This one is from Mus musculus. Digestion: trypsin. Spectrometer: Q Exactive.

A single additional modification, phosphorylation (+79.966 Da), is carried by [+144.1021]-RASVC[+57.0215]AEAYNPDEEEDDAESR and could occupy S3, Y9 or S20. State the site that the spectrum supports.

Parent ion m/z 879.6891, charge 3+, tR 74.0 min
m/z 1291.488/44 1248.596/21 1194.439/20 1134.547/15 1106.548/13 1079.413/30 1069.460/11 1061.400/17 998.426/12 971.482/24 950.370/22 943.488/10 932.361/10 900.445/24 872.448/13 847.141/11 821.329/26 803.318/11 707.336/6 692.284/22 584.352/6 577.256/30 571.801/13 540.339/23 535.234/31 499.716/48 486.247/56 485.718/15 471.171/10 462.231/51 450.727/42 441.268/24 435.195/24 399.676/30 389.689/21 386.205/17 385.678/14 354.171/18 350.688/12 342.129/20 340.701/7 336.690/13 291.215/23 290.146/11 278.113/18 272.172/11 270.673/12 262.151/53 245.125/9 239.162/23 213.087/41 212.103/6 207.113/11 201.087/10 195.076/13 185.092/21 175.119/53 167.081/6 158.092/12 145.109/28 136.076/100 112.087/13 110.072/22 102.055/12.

It is S3, and not Y9, that fits b_5++ at 399.676, b_7++ at 499.716 and b_8++ at 535.234. Agreement with y_2 at 262.151, y_4 at 462.231 and b_7++ at 499.716 is found for S3 but not for S20. [+144.1021]-RAS[+79.9663]VC[+57.0215]AEAYNPDEEEDDAESR, modified at S3.

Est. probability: 99%
Peak annotations:
175.119	y_1
262.151	y_2
462.231	y_4
577.256	y_5
692.284	y_6
821.329	y_7
950.370	y_8
1079.413	y_9
1194.439	y_10
1291.488	y_11
399.676	b_5++
435.195	b_6++
998.426	b_7
499.716	b_7++
1069.460	b_8
535.234	b_8++
158.092	y_1-NH3
245.125	y_2-NH3
803.318	y_7-H2O
932.361	y_8-H2O
1061.400	y_9-H2O
441.268	b_3-H3PO4
540.339	b_4-H3PO4
270.673	b_4-H3PO4++
350.688	b_5-H3PO4++
386.205	b_6-H3PO4++
900.445	b_7-H3PO4
450.727	b_7-H3PO4++
971.482	b_8-H3PO4
486.247	b_8-H3PO4++
1134.547	b_9-H3PO4
1248.596	b_10-H3PO4
185.092	internal PD-CO
201.087	internal AE
212.103	internal NP
213.087	internal PD
278.113	internal YN
342.129	internal PDE
471.171	internal PDEE
102.055	imm(E)
112.087	imm(R-NH3)
136.076	imm(Y)
145.109	intact tag